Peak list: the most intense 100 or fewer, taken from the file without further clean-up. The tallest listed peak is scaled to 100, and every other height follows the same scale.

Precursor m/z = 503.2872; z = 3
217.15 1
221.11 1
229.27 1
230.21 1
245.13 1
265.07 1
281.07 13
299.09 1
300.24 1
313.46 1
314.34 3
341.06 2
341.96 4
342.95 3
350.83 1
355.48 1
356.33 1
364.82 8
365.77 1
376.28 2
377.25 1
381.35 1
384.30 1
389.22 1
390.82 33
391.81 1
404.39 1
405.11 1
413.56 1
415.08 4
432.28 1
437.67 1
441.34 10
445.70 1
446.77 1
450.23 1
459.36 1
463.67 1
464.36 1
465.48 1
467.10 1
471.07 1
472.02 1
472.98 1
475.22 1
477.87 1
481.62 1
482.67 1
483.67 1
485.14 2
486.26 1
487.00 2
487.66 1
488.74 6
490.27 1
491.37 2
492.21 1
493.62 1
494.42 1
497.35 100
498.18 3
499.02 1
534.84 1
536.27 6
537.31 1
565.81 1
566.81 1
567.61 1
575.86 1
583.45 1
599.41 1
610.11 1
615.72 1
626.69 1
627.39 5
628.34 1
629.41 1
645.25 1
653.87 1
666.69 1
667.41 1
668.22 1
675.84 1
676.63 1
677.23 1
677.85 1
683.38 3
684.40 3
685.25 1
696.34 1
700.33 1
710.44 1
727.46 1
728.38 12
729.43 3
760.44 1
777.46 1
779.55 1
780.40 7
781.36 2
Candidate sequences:
  [TMT6plex]-IFHTPFC[Carbamidomethyl]K[TMT6plex] 99%
Elemental formula: C66[13C]8H112N14[15N]2O15S; Error: -1.7 ppm; Intensity explained: 69%; Protein: Hydroxymethylglutaryl-CoA synthase, mitochondrial (Hmgcs2, P22791); Position in protein: 299-306; Measured neutral mass: 1506.840 Da; Peptide ends: one end was not made by the enzyme; Order not fixed by the main ion series: I1-H3, C7-K8
Peak labels:
314.34: b3²⁺
364.82: b4²⁺
390.82: y4²⁺
441.34: y5²⁺
497.35: precursor-H2O³⁺
536.27: y2
537.31: y2 iso1
627.39: b3
628.34: b3 iso1
683.38: y3
728.38: b4
729.43: b4 iso1
780.40: y4
781.36: y4 iso1

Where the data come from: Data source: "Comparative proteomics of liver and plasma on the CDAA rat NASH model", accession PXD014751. Taxon: Rattus norvegicus. Sample conditions: strain: Han Wistar (RjHan:WI); time: 12 weeks on diet; diet: CDAA and CSAA animals mixed in one TMT plex. Enzyme: trypsin. The instrument in this experiment was Orbitrap Fusion Lumos; ions were fragmented by CID. Low-resolution MS/MS; allow 0.5 m/z on fragment masses.